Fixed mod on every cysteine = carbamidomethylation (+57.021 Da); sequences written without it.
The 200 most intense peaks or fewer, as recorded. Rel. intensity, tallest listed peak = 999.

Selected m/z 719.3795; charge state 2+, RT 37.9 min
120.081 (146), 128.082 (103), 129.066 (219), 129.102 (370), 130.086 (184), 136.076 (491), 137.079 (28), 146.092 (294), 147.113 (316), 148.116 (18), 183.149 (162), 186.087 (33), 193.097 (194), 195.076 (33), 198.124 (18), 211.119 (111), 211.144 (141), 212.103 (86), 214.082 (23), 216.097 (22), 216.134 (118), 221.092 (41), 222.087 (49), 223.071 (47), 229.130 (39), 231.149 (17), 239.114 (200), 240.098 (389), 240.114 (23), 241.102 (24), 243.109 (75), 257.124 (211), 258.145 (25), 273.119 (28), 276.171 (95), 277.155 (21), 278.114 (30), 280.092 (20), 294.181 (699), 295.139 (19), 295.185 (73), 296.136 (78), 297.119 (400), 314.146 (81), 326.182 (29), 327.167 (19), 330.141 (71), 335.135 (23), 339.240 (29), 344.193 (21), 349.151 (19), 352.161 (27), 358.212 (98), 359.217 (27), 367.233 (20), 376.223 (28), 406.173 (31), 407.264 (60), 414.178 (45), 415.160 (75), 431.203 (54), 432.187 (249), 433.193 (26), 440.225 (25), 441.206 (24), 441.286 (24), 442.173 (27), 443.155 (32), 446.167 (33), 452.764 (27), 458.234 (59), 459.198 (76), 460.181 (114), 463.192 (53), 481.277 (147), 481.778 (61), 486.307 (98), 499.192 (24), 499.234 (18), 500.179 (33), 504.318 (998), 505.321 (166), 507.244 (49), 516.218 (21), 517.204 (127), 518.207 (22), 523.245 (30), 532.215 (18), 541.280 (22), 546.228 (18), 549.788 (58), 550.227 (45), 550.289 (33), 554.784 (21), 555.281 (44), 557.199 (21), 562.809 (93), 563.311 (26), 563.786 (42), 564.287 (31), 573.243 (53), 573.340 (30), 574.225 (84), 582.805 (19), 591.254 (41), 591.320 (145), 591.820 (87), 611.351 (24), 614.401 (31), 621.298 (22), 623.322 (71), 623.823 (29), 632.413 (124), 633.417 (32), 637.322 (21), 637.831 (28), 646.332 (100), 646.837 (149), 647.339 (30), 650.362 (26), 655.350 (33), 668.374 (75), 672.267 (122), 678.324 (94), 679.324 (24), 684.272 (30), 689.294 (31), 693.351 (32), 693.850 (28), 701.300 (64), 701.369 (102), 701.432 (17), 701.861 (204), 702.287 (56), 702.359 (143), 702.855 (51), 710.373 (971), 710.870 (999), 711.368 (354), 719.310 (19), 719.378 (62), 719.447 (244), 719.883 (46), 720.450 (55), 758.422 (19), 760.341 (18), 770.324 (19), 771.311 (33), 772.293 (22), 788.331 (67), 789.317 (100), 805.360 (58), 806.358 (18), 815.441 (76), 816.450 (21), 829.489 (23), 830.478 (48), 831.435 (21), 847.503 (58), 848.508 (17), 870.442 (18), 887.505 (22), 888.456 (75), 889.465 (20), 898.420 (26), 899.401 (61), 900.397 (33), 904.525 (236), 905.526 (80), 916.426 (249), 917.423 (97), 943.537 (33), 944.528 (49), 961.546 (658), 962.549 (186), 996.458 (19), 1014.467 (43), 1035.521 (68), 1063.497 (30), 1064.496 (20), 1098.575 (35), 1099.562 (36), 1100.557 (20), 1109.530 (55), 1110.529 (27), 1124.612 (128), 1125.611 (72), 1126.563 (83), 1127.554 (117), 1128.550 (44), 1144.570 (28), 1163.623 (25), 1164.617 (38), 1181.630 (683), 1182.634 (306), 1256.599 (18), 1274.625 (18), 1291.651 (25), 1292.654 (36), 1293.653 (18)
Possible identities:
1. QQGYGGQSKPIFK 0.99
Elemental formula: C65H100N18O19
Calculated monoisotopic mass: 1436.7412 Da
Precursor error: +2.2 ppm
Backbone bonds with an ion: 11 of 12
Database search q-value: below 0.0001
Protein match: 60S ribosomal protein L44 (LOC113497181, A0A7E5VVU2)
Organism: Trichoplusia ni
Order not shown by the fragments: Q7-S8
Identified fragments: imm(F) = 120.081, y(1)-18 = 129.102, y(1)-17 = 130.086, imm(Y) = 136.076, imm(Y) isotope = 137.079, y(1) = 147.113, y(1) isotope = 148.116, internal PI-28 = 183.149, internal QG = 186.087, internal GY-28 = 193.097, internal SK-18 = 198.124, internal PI = 211.144, internal QS = 216.097, internal SK = 216.134, internal GY = 221.092, a(2) = 229.130, b(2)-18 = 239.114, b(2)-17 = 240.098, b(2)-18 isotope = 240.114, b(2)-17 isotope = 241.102, internal GGQ = 243.109, b(2) = 257.124, internal GQS = 273.119, y(2)-18 = 276.171, y(2)-17 = 277.155, internal GYG = 278.114, y(2) = 294.181, y(2) isotope = 295.185, b(3)-18 = 296.136, b(3)-17 = 297.119, b(3) = 314.146, internal QSK-18 = 326.182, internal GGQS = 330.141, internal GYGG = 335.135, internal KPI = 339.240, internal QSK = 344.193, internal QGY = 349.151, internal PIF = 358.212, internal PIF isotope = 359.217, internal QGYG = 406.173, y(3) = 407.264, y(8)(2+) = 452.764, b(4)-18 = 459.198, b(4)-17 = 460.181, y(9)(2+) = 481.277, y(9)(2+) isotope = 481.778, y(4)-18 = 486.307, y(4) = 504.318, y(4) isotope = 505.321, b(10)-18(2+) = 507.244, b(5)-18 = 516.218, b(5)-17 = 517.204, b(5)-17 isotope = 518.207, y(10)(2+) = 562.809, y(10)(2+) isotope = 563.311, b(11)-18(2+) = 563.786, b(11)-18(2+) isotope = 564.287, b(6)-18 = 573.243, b(6)-17 = 574.225, y(11)-17(2+) = 582.805, b(6) = 591.254, y(11)(2+) = 591.320, y(11)(2+) isotope = 591.820, y(5) = 632.413, y(5) isotope = 633.417, b(12)-18(2+) = 637.322, y(12)-17(2+) = 646.837, y(12)-17(2+) isotope = 647.339, y(12)(2+) = 655.350, b(7)-18 = 701.300, y(6)-18 = 701.432, b(7)-17 = 702.287, prec-18(2+) = 710.373, prec-17(2+) = 710.870, prec-17(2+) isotope = 711.368, prec(2+) = 719.378, prec(2+) isotope = 719.883, b(8)-18 = 788.331, b(8)-17 = 789.317, y(7)-18 = 829.489, y(7)-17 = 830.478, y(7) = 847.503, y(7) isotope = 848.508, y(8)-17 = 887.505, y(8) = 904.525, y(8) isotope = 905.526, b(9)-18 = 916.426, b(9)-18 isotope = 917.423, y(9)-18 = 943.537, y(9)-17 = 944.528, y(9) = 961.546, y(9) isotope = 962.549, b(10)-17 = 1014.467, y(10) = 1124.612, y(10) isotope = 1125.611, b(11)-18 = 1126.563, b(11)-17 = 1127.554, b(11)-17 isotope = 1128.550, b(11) = 1144.570, y(11)-18 = 1163.623, y(11) = 1181.630, y(11) isotope = 1182.634, b(12)-17 = 1274.625, b(12) = 1291.651, y(12)-17 = 1292.654, y(12)-17 isotope = 1293.653

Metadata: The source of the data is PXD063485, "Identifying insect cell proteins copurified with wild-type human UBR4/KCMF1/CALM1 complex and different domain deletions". Species: Trichoplusia ni. Experimental condition: strain: High Five cells; material: purified recombinant human UBR4/KCMF1/CALM1 complex with copurified insect proteins; extract: HisTrap affinity and size-exclusion purification. Protease: trypsin. Precursors were fragmented using HCD; instrument: Orbitrap Exploris 480.